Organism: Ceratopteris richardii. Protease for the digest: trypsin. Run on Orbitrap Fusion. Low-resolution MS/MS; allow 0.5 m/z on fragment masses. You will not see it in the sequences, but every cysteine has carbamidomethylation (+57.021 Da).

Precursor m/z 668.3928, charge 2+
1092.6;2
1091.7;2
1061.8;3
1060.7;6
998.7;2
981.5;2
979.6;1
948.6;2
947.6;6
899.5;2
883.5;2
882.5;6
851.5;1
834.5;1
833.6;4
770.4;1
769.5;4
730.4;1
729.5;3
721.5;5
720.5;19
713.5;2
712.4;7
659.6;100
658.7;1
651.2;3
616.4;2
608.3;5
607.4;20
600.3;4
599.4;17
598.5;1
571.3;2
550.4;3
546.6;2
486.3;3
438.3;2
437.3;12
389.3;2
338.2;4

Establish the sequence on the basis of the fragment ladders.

From precursor m/z 668.3928 and charge 2+, the neutral mass comes to 1334.771 Da.

Reading the y ions from the C-terminus, with water plus a proton (19.018) as the start:
y2 338.2: +319.2 = a gap, perhaps R + Y
y3 437.3: +99.1 = V
y4 550.4: +113.1 = L/I
y5 607.4: +57.0 = G
y6 720.5: +113.1 = L/I
y7 833.6: +113.1 = L/I
y8 947.6: +114.0 = N
y9 1060.7: +113.1 = L/I
End of the y ladder to MH+: 275.1 = a gap, perhaps C(+57.02) + D, or F + K/Q, or K/Q + M(+15.99)

From a start of one proton (1.007), the b ions read from the N-terminal end:
b 616.4: +615.4 = an unassigned stretch
b 729.5: +113.1 = L/I
b 899.5: +170.0 = a gap, perhaps A + V, or G + L/I
b 998.7: +99.2 = V
Final b -> MH+ less water: 319.1 = a gap, perhaps R + Y

Sequence with mass gaps: <gap 275.1>LNLLGLV<gap 319.2>. Read L as L or I.

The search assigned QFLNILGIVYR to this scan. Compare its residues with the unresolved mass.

- QF: calculated 275.127, observed 275.1
- YR: calculated 319.164, observed 319.2
Its calculated mass is 1334.771 Da, and the precursor gives 1334.771.

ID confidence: 0.99
Ions assigned:
338.2 y2 +YR
437.3 y3 +V
550.4 y4 +I
607.4 y5 +G
720.5 y6 +L
833.6 y7 +I
947.6 y8 +N
1060.7 y9 +L
616.4 b5
729.5 b6 +L
899.5 b8 +GI
998.7 b9 +V
486.3 b4-NH3
599.4 b5-NH3
712.4 b6-NH3
769.5 b7-NH3
882.5 b8-NH3
981.5 b9-NH3
659.6 precursor-H2O++
438.3 y3 isotope
600.3 b5-NH3 isotope
608.3 y5 isotope
713.5 b6-NH3 isotope
721.5 y6 isotope
730.4 b6 isotope
770.4 b7-NH3 isotope
834.5 y7 isotope
883.5 b8-NH3 isotope
948.6 y8 isotope
1061.8 y9 isotope